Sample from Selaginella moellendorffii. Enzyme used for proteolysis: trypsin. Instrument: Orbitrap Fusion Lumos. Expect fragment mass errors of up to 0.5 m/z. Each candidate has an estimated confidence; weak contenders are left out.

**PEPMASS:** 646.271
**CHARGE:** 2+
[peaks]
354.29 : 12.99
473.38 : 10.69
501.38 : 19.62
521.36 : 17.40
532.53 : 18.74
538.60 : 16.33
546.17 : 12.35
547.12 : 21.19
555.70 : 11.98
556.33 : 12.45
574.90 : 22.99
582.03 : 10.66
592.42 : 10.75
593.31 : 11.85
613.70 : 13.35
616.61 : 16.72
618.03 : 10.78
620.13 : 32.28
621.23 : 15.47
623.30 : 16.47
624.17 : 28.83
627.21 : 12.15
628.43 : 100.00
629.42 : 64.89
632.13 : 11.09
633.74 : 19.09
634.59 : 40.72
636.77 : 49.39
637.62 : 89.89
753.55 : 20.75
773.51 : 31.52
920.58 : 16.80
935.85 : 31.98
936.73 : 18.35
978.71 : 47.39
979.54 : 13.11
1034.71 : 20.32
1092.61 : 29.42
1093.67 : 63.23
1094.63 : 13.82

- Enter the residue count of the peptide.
  10 residues long.

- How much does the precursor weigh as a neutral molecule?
  1290.527 Da, i.e. (m/z − 1.00728) × 2.

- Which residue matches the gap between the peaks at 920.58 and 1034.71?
  For a gap of 114.13, the match is asparagine (N), with residue mass 114.04.

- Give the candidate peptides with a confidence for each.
  EQNFDHPQNY
Posterior probability: 99%
Competing matches: -

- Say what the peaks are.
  {"521.36": "y4", "773.51": "y6", "920.58": "y7", "1034.71": "y8", "582.03": "y9 2+", "354.29": "b3-H2O", "501.38": "b4-H2O", "1092.61": "b9-H2O", "637.62": "parent-H2O 2+"}

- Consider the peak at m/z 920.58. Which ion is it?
  Peak m/z 920.58 -> y7: the last 7 residues (FDHPQNY), charge 1+.

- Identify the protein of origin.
  NADH dehydrogenase [ubiquinone] 1 beta subcomplex subunit 8, mitochondrial (SELMODRAFT_409541, D8RBS7), residues 127 to 136.